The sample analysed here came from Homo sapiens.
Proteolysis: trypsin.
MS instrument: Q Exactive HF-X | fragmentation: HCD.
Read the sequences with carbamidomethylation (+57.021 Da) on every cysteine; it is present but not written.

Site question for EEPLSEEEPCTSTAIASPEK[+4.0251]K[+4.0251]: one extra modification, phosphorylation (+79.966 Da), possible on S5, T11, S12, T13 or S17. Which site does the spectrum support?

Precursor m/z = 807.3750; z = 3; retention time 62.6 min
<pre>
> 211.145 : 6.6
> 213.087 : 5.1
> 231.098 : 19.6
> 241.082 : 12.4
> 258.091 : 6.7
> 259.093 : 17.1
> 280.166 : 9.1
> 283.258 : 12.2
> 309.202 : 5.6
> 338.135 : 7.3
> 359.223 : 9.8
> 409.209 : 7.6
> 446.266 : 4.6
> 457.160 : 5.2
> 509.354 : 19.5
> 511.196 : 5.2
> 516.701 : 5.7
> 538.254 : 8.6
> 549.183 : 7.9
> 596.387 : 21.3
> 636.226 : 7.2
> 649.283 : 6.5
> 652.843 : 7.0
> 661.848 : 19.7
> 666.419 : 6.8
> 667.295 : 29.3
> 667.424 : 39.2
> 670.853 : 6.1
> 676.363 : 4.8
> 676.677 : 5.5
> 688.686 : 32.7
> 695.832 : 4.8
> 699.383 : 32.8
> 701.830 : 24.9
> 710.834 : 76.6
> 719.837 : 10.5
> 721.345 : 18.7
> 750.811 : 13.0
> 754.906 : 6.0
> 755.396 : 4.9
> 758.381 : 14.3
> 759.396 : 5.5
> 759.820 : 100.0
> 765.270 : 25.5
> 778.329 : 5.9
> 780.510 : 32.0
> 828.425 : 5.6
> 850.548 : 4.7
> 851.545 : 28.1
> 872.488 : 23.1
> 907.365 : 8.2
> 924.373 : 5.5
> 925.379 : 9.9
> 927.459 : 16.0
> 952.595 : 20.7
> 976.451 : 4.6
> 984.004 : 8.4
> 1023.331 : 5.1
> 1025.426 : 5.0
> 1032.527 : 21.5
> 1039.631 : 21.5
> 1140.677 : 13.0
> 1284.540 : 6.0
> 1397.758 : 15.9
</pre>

The site that agrees with y13^2+ at 699.383, b6 at 765.270 and y13 at 1397.758 is S5 and not T11. A modification at S5 accounts for y13^2+ at 699.383, b6 at 765.270 and y10 at 1039.631, whereas one at S12 does not. The assignment to S5 agrees with y13^2+ at 699.383, b6 at 765.270 and y10 at 1039.631, while the assignment to T13 does not. The site is S5, that is, EEPLS[+79.9663]EEEPCTSTAIASPEK[+4.0251]K[+4.0251].

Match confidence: 99%
Peak labels:
211.145: int PL
231.098: a2
241.082: b2-18
258.091: int PC
259.093: b2
283.258: y2
338.135: b3-18
359.223: int PEK[+4.0251]
509.354: y4
538.254: b5-98
596.387: y5
636.226: b5
667.295: b6-98
667.424: y6
699.383: y13^2+
721.345: y19^3+
754.906: y14-18^2+
755.396: y14-17^2+
765.270: b6
780.510: y7
828.425: y15^2+
851.545: y8
925.379: b8-98
927.459: y17-98^2+
952.595: y9
976.451: y17^2+
984.004: y18-98^2+
1032.527: y19-98^2+
1039.631: y10
1140.677: y11
1397.758: y13